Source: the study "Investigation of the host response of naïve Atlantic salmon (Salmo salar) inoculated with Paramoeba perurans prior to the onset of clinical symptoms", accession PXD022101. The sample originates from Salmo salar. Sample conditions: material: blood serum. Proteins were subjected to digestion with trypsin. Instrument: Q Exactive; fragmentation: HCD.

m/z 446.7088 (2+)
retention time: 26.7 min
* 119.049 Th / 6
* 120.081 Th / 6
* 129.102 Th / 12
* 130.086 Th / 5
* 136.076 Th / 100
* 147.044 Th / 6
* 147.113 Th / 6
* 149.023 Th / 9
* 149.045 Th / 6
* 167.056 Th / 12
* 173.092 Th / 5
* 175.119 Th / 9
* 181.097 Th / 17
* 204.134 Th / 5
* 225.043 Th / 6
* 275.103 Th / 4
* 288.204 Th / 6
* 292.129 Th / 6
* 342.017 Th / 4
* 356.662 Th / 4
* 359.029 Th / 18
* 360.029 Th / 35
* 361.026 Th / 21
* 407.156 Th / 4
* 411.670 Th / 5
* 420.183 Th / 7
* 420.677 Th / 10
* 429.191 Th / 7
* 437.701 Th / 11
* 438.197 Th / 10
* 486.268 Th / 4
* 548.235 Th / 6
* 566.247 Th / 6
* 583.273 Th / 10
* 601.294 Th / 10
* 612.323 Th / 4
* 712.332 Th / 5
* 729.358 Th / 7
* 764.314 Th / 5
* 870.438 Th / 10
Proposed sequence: no peptide assigned
Neutral mass: 891.403 Da